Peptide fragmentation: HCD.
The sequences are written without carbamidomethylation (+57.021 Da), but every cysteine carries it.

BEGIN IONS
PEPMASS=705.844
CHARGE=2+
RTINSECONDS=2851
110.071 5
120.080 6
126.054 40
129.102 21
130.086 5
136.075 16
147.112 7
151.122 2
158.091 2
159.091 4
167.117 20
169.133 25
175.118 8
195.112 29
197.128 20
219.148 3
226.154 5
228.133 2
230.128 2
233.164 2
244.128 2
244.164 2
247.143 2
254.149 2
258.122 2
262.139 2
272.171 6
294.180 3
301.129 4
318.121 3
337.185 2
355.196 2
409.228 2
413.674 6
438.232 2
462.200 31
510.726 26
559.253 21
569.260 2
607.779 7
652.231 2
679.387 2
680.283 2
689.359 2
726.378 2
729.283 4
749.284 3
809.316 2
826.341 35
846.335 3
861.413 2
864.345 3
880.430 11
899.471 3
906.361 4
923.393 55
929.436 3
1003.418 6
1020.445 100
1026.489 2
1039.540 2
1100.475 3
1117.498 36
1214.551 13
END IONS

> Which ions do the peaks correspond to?
* 110.071 = Imm-H
* 158.091 = y1-17
* 167.117 = int PP-28
* 169.133 = a2
* 175.118 = y1
* 195.112 = int PP
* 197.128 = b2
* 272.171 = y2
* 294.180 = b3
* 409.228 = y3
* 413.674 = y6^2+
* 462.200 = y7^2+
* 510.726 = y8^2+
* 559.253 = y9^2+
* 569.260 = y4
* 607.779 = y10^2+
* 652.231 = int PPCCH
* 729.283 = y5
* 749.284 = int PPPCCH
* 809.316 = y6-17
* 826.341 = y6
* 906.361 = y7-17
* 923.393 = y7
* 1003.418 = y8-17
* 1020.445 = y8
* 1100.475 = y9-17
* 1117.498 = y9
* 1214.551 = y10

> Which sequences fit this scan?
PVPPPPPCCHPR
Posterior probability: 0.99
Could also be: none

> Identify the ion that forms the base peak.
mz=1020.445; ion=y8; description=the last 8 residues (PPPCCHPR), charge 1+

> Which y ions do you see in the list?
y1, y2, y3, y4, y5, y6, y7, y8, y9 and y10.

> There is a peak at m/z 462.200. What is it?
Ion: y7^2+. m/z: 462.200. Corresponds to the last 7 residues (PPCCHPR), charge 2+.